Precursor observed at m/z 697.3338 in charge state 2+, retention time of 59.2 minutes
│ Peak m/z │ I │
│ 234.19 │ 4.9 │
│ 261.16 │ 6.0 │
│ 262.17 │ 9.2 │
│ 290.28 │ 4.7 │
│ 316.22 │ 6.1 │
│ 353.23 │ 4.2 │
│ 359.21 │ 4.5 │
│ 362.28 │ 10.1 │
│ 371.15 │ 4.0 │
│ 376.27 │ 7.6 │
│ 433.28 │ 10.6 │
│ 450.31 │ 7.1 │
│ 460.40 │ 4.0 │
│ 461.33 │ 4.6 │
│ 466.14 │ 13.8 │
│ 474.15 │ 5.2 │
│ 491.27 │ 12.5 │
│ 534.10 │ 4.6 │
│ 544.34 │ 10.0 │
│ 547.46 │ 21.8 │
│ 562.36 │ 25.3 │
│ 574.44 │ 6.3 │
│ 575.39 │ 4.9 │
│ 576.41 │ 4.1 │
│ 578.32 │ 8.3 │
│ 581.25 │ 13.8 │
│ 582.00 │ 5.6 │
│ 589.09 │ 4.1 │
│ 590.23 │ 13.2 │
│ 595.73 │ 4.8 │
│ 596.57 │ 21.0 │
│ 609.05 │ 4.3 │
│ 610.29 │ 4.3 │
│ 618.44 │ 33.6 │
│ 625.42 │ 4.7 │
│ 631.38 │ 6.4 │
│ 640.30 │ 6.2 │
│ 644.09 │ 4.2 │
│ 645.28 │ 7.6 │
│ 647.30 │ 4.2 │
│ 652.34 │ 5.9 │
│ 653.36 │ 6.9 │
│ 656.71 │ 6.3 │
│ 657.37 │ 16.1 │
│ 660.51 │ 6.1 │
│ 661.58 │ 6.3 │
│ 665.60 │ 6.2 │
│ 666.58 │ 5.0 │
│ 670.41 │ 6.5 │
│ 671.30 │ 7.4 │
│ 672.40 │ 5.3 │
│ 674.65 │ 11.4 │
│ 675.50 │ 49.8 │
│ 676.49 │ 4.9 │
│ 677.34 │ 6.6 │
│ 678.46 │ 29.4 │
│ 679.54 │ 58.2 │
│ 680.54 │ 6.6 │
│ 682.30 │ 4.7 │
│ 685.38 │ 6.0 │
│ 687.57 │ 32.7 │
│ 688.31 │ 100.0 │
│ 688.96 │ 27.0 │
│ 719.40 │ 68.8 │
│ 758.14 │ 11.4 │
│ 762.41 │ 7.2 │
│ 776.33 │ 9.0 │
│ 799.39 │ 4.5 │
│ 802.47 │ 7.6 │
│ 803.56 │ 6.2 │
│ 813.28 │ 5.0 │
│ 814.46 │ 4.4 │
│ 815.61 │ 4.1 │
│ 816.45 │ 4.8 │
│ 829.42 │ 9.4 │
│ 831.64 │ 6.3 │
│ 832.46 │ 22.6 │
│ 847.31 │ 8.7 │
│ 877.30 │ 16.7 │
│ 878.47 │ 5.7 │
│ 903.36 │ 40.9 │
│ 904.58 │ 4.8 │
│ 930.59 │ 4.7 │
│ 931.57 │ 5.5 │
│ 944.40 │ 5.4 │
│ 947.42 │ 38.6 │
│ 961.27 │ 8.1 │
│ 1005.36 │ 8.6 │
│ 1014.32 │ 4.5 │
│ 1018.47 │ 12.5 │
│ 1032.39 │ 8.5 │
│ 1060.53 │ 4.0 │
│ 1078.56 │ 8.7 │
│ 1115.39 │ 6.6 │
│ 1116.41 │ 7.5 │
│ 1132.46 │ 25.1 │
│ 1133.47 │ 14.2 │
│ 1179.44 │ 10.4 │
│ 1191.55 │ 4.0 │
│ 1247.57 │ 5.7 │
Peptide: VDTMDITANATNK
Match confidence: 0.99
Chemical formula: C56H96N16O23S
Mass error: -1.8 ppm
Explained intensity: 44%
Backbone bonds with an ion: 11 of 12
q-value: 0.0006
Order not shown by the fragments: V1-D2
Annotation:
261.16,y2
316.22,b3
362.28,y3
433.28,y4
544.34,b5-H2O
547.46,y5
562.36,b5
590.23,y11^2+
618.44,y6
657.37,b6-H2O
675.50,b6
676.49,b6 isotope
688.31,precursor-H2O^2+
719.40,y7
776.33,b7
829.42,b8-H2O
832.46,y8
847.31,b8
930.59,y9-NH3
944.40,b9-NH3
947.42,y9
961.27,b9
1032.39,b10
1060.53,y10-H2O
1078.56,y10
1179.44,y11
1247.57,b12

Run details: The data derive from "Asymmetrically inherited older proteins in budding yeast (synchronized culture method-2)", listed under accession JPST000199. The sample was taken from Saccharomyces cerevisiae. Recorded for this sample: run type: fraction series; material: daughter cells; time: one synchronized cell cycle from virgin G1 cells; fraction: 2. The peptides come from proteins digested with trypsin. Instrument used: LTQ Orbitrap. MS2 resolution: low (0.5 m/z tolerance).